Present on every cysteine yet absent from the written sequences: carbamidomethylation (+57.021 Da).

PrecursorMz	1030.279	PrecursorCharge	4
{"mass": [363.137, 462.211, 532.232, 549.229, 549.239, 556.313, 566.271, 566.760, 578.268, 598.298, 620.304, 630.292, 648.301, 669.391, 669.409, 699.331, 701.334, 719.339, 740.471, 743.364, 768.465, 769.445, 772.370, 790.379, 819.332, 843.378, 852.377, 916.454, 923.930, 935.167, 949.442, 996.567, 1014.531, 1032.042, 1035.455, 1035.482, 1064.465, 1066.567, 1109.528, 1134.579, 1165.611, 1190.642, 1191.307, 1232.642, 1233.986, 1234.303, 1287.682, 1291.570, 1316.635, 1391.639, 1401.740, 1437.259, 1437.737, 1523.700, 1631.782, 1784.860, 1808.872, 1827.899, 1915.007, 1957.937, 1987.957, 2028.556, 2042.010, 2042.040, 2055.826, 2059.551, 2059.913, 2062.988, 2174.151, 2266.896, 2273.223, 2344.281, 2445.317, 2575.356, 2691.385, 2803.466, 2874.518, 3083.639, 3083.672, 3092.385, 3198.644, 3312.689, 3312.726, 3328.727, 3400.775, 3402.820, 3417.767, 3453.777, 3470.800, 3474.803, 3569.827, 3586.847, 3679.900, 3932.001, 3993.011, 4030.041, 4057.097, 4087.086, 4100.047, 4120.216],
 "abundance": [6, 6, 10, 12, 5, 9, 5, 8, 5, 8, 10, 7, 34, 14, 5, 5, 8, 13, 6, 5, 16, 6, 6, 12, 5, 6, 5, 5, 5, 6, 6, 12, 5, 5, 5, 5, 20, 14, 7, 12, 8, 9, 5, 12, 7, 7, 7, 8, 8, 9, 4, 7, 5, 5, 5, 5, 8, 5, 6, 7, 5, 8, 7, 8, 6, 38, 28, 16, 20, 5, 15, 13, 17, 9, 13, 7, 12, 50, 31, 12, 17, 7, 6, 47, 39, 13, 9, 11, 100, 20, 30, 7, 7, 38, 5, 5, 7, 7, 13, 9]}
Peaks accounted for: y18 = 2174.15; y19 +V = 2273.22; y20 +A = 2344.28; y21 +T = 2445.32; y22++ +E = 1287.68; y24++ +LD = 1401.74; y25++ +A = 1437.26; y27 +PI = 3083.64; y28+++ +N = 1066.57; y29 +M = 3328.73; y31 +AA = 3470.80; y32 +V = 3569.83; y32+++ = 1190.64; y35 +SM[Oxidation]Q = 3932.00; b5 = 549.23; b6 +V = 648.30; b7 +A = 719.34; b8 +A = 790.38; b10 +MN = 1035.46; b13 +PIA = 1316.64; y31-NH3 = 3453.78; y33-H2O = 3679.90; b6-H2O = 630.29; b7-H2O = 701.33; b8-H2O = 772.37; a6 = 620.30; p++ = 2059.55; int(SM[Oxidation]Q) = 363.14
Match: SVSM[Oxidation]QVAAMNPIALDETAVSQETIDKELEIERELLTK
Reliability: 90%
Modifications: oxidation on M4; Formula: C175H297N45O64S2; Theoretical neutral mass: 4117.0810 Da; Share of listed intensity explained: 46%; Bonds covered: 14 of 36; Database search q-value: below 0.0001; Source protein: Elongation factor Ts (tsf, A0A3M7L7Q4); Residues: 178-214

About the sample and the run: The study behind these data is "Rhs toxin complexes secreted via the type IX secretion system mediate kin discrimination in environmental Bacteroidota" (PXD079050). Material from Chryseobacterium nematophagum was analysed. The sample: material: culture supernatant (secreted proteins); time: overnight culture; extract: TCA precipitation. Digestion enzyme: trypsin. Measurements were performed with timsTOF HT as the instrument.